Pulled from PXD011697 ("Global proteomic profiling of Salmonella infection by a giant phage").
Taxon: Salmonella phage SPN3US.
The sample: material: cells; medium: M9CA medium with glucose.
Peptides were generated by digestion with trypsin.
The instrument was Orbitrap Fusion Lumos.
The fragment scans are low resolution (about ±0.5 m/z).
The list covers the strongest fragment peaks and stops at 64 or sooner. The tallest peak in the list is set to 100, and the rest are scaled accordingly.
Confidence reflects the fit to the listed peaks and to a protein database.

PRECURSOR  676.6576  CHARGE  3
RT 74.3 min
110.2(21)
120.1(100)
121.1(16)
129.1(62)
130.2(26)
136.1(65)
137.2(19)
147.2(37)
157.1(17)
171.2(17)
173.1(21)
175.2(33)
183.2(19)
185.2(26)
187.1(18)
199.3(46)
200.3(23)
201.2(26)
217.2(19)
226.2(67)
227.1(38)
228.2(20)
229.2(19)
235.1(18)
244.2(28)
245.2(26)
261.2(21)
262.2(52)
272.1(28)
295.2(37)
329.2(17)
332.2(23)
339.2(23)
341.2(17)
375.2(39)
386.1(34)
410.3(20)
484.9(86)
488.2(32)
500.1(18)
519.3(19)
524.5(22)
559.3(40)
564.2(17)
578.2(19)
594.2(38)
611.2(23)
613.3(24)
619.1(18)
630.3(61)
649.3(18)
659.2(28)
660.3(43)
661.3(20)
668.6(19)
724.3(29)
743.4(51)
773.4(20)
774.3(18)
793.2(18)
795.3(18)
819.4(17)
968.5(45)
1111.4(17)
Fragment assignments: y1 147.2, y3 261.2, y4 332.2, y6 2+ 295.2, y7 660.3, y8 773.4, b4 519.3, b6 793.2, y1-H2O 129.1, y2-NH3 187.1, y3-NH3 244.2, a2 199.3, imm. F 120.1, imm. Y 136.1
Top candidate: LLYEC(cam)NPM(ox)AFLAEQAGGK
Estimated confidence: firm
Theoretical neutral mass: 2026.9492 Da; Mass error: +0.9 ppm; Cleavages seen: 8 of 17; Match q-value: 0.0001; Order not shown by the fragments: L1-E4, C5-N6, P7-F10, E13-Q14